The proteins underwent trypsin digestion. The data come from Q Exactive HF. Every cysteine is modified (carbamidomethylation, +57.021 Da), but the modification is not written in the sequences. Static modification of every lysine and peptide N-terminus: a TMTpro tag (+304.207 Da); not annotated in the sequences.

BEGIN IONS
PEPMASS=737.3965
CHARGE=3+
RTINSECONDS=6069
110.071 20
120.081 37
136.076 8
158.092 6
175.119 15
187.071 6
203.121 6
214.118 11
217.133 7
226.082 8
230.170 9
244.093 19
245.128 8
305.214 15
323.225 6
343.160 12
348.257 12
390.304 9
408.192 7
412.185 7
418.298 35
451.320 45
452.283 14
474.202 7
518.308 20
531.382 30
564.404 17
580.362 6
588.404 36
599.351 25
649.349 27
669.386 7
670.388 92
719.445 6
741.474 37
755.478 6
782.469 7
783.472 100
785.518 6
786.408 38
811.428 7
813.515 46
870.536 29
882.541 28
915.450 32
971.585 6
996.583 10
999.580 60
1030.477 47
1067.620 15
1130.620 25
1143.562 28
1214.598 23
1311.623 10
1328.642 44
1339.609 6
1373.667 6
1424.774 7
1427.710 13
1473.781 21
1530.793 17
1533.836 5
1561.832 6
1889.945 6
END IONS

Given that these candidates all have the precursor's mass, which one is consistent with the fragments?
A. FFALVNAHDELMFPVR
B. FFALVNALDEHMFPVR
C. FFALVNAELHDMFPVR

B. Matches (b and y ions) = 15 for A, 19 for B and 15 for C.

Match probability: 99%
Assigned peaks: Imm-H at 110.071, Imm-F at 120.081, y1-NH3 at 158.092, y1 at 175.119, VN internal at 214.118, FP-CO internal at 217.133, FP internal at 245.128, cleaved tag at 305.214, b1 at 452.283, y4 at 518.308, b2 at 599.351, y5 at 649.349, b3 at 670.388, a4 at 755.478, b4 at 783.472, y6 at 786.408, b5 at 882.541, y7 at 915.450, b6 at 996.583, y8 at 1030.477, b7 at 1067.620, y9 at 1143.562, y10 at 1214.598, y11-NH3 at 1311.623, y11 at 1328.642, b10 at 1424.774, y12 at 1427.710, a11 at 1533.836, b11 at 1561.832